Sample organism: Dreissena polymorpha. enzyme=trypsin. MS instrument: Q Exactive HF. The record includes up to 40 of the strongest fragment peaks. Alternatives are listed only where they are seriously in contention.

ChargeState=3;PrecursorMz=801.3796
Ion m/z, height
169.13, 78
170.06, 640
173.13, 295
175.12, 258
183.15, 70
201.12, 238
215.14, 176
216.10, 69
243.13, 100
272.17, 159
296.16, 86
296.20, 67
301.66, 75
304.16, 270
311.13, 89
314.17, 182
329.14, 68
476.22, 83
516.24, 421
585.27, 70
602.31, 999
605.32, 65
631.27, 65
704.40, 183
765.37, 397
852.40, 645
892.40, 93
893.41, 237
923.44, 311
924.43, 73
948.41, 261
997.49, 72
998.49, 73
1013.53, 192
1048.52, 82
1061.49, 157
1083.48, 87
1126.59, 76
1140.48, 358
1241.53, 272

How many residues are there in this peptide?
The peptide is 21 residues long.

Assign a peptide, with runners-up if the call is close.
1. VTFDKLPSC(+57.02)ITGC(+57.02)ASYPLC(+57.02)GR (0.99)

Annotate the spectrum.
a(2) (173.13), y(1) (175.12), b(2) (201.12), int(IT) (215.14), b(5)(2+) (296.16), y(5)(2+) (301.66), b(9)-NH3(2+) (516.24), y(5)-NH3 (585.27), y(5) (602.31), b(6) (704.40), y(6) (765.37), y(7) (852.40), b(16)-NH3(2+) (892.40), y(8) (923.44), b(9) (1048.52), y(9) (1083.48), y(10) (1140.48), y(11) (1241.53)

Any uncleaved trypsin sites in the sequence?
Missed cleavages: 1; C-terminal to K5.

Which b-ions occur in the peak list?
b2, b5, b6 and b9.